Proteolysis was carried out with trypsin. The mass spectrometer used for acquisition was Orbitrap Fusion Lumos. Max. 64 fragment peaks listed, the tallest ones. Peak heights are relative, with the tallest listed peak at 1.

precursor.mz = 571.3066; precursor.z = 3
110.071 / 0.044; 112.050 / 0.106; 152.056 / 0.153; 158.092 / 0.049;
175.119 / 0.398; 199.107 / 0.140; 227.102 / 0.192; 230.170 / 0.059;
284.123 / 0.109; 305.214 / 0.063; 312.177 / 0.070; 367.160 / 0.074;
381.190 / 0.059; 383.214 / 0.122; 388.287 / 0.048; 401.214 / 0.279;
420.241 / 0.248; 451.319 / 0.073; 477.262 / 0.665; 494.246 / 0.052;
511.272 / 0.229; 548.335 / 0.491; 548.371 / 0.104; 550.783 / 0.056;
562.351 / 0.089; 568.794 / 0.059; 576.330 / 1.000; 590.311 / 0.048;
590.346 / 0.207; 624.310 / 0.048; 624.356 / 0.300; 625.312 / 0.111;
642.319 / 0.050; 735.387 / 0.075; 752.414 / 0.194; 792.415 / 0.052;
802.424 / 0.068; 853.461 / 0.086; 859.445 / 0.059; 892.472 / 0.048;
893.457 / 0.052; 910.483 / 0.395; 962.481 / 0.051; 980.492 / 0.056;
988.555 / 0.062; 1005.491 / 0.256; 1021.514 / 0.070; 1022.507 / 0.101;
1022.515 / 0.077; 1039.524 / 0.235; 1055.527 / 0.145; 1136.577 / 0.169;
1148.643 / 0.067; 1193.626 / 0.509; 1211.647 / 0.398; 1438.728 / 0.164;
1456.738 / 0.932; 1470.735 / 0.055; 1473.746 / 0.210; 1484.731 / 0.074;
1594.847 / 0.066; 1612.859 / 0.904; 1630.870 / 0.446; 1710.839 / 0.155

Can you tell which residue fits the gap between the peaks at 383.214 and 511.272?
The gap equals 128.058 and corresponds to glutamine (Q), which has a residue mass of 128.059.

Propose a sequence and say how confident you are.
[+304.2071]-DGVPEGTQLQAHR
How sure: 0.99

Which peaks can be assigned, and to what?
110.071	immonium H
158.092	y1-NH3
175.119	y1
199.107	internal PE-CO
227.102	internal PE
284.123	internal PEG
305.214	whole tag
312.177	y2
383.214	y3
420.241	b1
477.262	b2
494.246	y4-NH3
511.272	y4
548.335	a3
568.794	y10++
576.330	b3
624.356	y5
735.387	y6-NH3
752.414	y6
802.424	b5
853.461	y7
859.445	b6
892.472	y8-H2O
893.457	y8-NH3
910.483	y8
1021.514	y9-H2O
1022.507	y9-NH3
1022.515	y9-H2O 13C
1039.524	y9
1136.577	y10

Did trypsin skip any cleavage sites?
Zero.

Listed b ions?
b1, b2, b3, b5 and b6.

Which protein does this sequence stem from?
Y-box-binding protein 3 (Ybx3, Q9JKB3), residues 261 to 273.